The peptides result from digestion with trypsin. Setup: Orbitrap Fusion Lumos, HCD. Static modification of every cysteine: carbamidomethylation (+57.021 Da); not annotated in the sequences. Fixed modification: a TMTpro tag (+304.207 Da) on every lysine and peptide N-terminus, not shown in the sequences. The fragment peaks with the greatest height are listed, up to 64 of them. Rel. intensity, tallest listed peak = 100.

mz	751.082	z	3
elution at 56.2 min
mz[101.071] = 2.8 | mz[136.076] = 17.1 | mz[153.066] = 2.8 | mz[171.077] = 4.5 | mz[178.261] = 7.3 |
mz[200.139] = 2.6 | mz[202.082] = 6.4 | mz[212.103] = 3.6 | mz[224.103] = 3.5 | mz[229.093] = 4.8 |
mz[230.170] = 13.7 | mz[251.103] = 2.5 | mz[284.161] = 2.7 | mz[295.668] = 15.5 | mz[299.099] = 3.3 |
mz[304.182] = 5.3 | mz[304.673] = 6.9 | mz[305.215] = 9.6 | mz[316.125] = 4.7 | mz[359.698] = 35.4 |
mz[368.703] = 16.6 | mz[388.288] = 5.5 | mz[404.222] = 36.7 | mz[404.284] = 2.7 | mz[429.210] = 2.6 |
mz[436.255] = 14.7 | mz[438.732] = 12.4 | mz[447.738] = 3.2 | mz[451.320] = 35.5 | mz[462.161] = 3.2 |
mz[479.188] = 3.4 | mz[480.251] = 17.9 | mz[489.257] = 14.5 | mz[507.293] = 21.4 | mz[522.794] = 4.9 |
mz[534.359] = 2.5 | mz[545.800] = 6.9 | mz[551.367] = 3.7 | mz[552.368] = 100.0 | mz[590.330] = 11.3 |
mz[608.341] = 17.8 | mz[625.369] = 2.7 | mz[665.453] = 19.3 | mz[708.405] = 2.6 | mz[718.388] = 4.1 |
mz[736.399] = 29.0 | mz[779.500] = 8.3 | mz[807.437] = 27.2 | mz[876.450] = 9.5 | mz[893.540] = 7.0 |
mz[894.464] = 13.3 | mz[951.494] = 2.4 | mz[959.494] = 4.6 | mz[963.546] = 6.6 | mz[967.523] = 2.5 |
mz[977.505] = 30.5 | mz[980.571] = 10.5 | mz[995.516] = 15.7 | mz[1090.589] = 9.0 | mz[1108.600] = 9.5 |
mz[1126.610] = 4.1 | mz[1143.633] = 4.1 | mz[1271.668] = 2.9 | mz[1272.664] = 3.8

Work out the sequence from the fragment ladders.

Precursor at m/z 751.082 and 3+, hence neutral mass 2250.224 Da.

y ladder, read from the C-terminal end, beginning with water plus a proton (19.018):
y1 451.320: +432.302 = K(+304.21)
y2 552.368: +101.048 = T
y3 665.453: +113.085 = L/I
y4 779.500: +114.047 = N
y5 893.540: +114.040 = N
y6 980.571: +87.031 = S
y7 1143.633: +163.062 = Y
Taking the last y ion from MH+ leaves 1107.60 = a gap of unknown composition

From a start of one proton (1.007), the b ions read from the N-terminal end:
b1 436.255: +435.248 = M with the terminal +304.21
b2 507.293: +71.038 = A
b3 608.341: +101.048 = T
b4 736.399: +128.058 = Q
b5 807.437: +71.038 = A
b6 894.464: +87.027 = S
b7 995.516: +101.052 = T
b8 1108.600: +113.084 = L/I
b9 1271.668: +163.068 = Y

We match the spectrum to MATQASTLYSNNITK, calculated mass 2250.218 Da. Caveat: nothing in these steps tells L from I.

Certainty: secure, 99%
Ion assignments: y2 552.368, y1 451.320, b7-18 977.505, b4 736.399, b5 807.437, b2 507.293, y3 665.453, b3 608.341, imm Y 136.076, b7 995.516, b1 436.255, b6 894.464, b3-18 590.330, y6 980.571, whole tag 305.215, b8 1108.600, b6-18 876.450, b8-18 1090.589, y4 779.500, y5 893.540, y6-17 963.546, internal SN 202.082, internal NN 229.093, internal SNN 316.125, y7 1143.633, b4-18 718.388, y7-17 1126.610, b9 isotope 1272.664, internal YSNN 479.188, b9 1271.668, imm Q 101.071, internal SNNI 429.210, a4 708.405, internal YS 251.103, y2-18 534.359, a7 967.523